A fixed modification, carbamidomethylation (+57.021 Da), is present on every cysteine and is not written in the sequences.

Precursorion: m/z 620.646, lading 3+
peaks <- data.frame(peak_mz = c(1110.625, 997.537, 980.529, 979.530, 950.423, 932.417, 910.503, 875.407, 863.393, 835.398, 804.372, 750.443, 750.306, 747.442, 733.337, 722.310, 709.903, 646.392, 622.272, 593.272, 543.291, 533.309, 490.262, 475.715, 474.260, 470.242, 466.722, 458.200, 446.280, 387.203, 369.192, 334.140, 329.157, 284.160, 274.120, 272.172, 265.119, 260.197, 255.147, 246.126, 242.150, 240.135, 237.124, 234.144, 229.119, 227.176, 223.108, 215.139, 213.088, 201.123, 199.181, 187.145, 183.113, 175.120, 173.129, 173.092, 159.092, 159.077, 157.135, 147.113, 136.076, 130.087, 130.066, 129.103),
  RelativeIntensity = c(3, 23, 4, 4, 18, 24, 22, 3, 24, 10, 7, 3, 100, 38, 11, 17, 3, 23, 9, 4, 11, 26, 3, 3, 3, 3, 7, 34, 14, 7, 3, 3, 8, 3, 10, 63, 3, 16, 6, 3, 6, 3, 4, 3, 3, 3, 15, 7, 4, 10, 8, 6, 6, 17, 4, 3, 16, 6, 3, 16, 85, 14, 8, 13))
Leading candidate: RGDEYELSYTLSWLK (0.99)
Modified residues: none | Theoretical neutral mass: 1858.9101 Da | Matched intensity: 73% | Bonds covered: 11 of 14 | Protein's organism: Paracoccus denitrificans | Stretches of unproven order: R1-D3, Y5-E6
Assigned peaks: 750.306 b6; 136.076 imm. Y; 747.442 y6; 458.200 b4; 533.309 y4; 932.417 b8-18; 863.393 b7; 997.537 y8; 646.392 y5; 910.503 y7; 950.423 b8; 722.310 a6; 147.113 y1; 260.197 y2; 159.092 imm. W; 130.087 y1-17; 446.280 y3; 129.103 y1-18; 201.123 int(LS); 274.120 int(SW); 835.398 a7; 329.157 b3; 215.139 int(TL); 387.203 int(LSW); 183.113 int(LS-18); 187.145 int(TL-28); 980.529 y8-18 iso1; 979.530 y8-18; 237.124 int(YT-28); 173.129 int(LS-28); 490.262 y8-18^2+; 265.119 int(YT); 1110.625 y9; 475.715 b8^2+; 369.192 int(LSW-18); 246.126 int(SW-28)

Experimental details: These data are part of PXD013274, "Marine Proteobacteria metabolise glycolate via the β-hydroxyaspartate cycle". The biological source of the sample is Paracoccus denitrificans PD1222. Experimental condition: strain: PD1222; material: cells; time: mid-exponential phase; extract: SDS lysate, tryptic peptides (SP3). Digestion of the proteins employed trypsin. Instrument for these spectra: Q Exactive.